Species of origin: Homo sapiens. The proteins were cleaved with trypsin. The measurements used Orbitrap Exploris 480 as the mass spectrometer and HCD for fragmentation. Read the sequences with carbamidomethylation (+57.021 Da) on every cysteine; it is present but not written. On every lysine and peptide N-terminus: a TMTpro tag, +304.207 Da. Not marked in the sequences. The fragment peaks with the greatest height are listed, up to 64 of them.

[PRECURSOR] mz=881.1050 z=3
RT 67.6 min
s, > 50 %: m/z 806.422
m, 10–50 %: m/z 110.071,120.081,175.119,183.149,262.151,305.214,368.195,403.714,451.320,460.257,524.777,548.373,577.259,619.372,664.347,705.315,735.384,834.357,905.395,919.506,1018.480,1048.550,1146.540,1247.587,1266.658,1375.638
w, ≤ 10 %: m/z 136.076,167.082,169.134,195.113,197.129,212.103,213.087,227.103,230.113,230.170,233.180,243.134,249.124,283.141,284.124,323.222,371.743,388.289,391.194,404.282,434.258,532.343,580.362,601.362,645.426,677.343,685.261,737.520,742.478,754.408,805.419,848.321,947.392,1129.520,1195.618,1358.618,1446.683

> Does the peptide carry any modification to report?
Modifications to report: none.

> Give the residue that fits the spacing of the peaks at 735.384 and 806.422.
The residue mass of alanine (A) is 71.037, which matches the gap of 71.038.

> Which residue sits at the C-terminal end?
Arginine [R].

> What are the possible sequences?
ETEAALEFAQTQLAEQGEESR (prob. 99%)

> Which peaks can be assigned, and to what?
120.081	F immonium
175.119	y1
212.103	internal-QT-H2O
230.113	internal-QT
243.134	internal-LE
262.151	y2
305.214	whole tag
391.194	y3
434.258	b1
577.259	y5
664.347	b3
705.315	y6
735.384	b4
806.422	b5
834.357	y7
905.395	y8
919.506	b6
1018.480	y9
1048.550	b7
1129.520	y10-NH3
1146.540	y10
1195.618	b8
1247.587	y11
1266.658	b9
1358.618	y12-NH3
1375.638	y12
1446.683	y13

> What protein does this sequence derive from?
Glucose-induced degradation protein 8 homolog (GID8, Q9NWU2), residues 117 to 137.

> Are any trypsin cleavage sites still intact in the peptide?
Count: 0.